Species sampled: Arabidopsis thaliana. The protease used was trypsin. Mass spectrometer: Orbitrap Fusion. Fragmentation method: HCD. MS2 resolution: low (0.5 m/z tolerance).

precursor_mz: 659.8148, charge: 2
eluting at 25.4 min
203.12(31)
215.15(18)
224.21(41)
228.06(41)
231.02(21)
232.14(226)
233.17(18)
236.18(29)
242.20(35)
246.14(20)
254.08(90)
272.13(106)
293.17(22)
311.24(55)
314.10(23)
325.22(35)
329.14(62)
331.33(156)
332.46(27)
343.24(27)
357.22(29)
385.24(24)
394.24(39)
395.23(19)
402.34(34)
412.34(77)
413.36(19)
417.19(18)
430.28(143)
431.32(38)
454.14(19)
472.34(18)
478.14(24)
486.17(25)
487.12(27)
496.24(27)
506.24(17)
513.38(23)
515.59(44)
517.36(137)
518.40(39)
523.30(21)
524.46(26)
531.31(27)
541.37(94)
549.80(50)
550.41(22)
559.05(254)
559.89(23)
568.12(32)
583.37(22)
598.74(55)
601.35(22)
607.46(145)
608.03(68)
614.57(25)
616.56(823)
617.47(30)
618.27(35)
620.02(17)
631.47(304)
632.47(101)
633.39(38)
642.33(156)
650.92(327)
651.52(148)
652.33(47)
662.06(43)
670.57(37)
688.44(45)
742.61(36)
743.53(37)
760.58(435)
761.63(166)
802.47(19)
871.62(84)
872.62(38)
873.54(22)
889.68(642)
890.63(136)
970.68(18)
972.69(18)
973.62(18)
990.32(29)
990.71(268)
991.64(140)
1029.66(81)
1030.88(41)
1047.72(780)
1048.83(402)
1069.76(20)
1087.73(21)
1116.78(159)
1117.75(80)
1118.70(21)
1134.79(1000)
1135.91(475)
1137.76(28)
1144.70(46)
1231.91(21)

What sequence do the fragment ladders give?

The 2+ precursor at m/z 659.8148 corresponds to a neutral mass of 1317.615 Da.

y series, C-terminal end first, starting from the mass of water plus a proton (19.018):
y2 232.14: +213.12 = tentatively G + R, or N + V, order unknown
y3 331.33: +99.19 = V
y ion 517.36: +186.03 = tentatively W, or A + D, or E + G, or S + V, order unknown
y ion 631.47: +114.11 = N
y ion 760.58: +129.11 = E
y ion 889.68: +129.10 = E
y ion 990.71: +101.03 = T
y ion 1047.72: +57.01 = G
y ion 1134.79: +87.07 = S
Subtract the last y ion from the whole peptide (MH+): 183.83 = tentatively A + L/I, or P + S, order unknown

Reading the b ions from the N-terminus, with a proton (1.007) as the start:
b ion 272.13: +271.12 = tentatively D + R, order unknown
b ion 329.14: +57.01 = G
b ion 688.44: +359.30 = a gap, left open
b ion 802.47: +114.03 = N
b ion 1087.73: +285.26 = tentatively E + R, or V + W, order unknown
b ion 1144.70: +56.97 = G
What remains between the final b ion and the whole peptide (MH+, less water)? 155.91 = R

Reading, N- to C-terminus: [183.83 Da]SGTEEN[186.03 Da]VGR (unresolved stretches are given as masses).

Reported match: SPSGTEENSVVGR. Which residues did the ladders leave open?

The gap of 183.83 is SP, calculated 184.085.
The gap of 186.03 is SV, calculated 186.100.
Whole peptide: calculated 1317.616 Da, measured 1317.615.

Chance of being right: 99%
Labelled peaks: 232.14 is y2+ | 331.33 is y3+ | 517.36 is y5+ | 631.47 is y6+ | 760.58 is y7+ | 889.68 is y8+ | 990.71 is y9+ | 1047.72 is y10+ | 1134.79 is y11+ | 616.56 is y12++ | 272.13 is b3+ | 329.14 is b4+ | 688.44 is b7+ | 802.47 is b8+ | 1087.73 is b11+ | 1144.70 is b12+ | 742.61 is y7-H2O+ | 743.53 is y7-NH3+ | 1029.66 is y10-H2O+ | 607.46 is y12-H2O++ | 254.08 is b3-H2O+ | 311.24 is b4-H2O+ | 541.37 is b6-H2O+ | 402.34 is a5+ | 430.28 is b5+ or y4+ | 559.05 is y11-H2O++ or b6+ | 871.62 is y8-H2O+ or b9-H2O+ | 1116.78 is y11-H2O+ or a12+ | 650.92 is precursor-H2O++ | 518.40 is y5+ isotope | 632.47 is y6+ isotope | 761.63 is y7+ isotope | 890.63 is y8+ isotope | 991.64 is y9+ isotope | 1048.83 is y10+ isotope | 1135.91 is y11+ isotope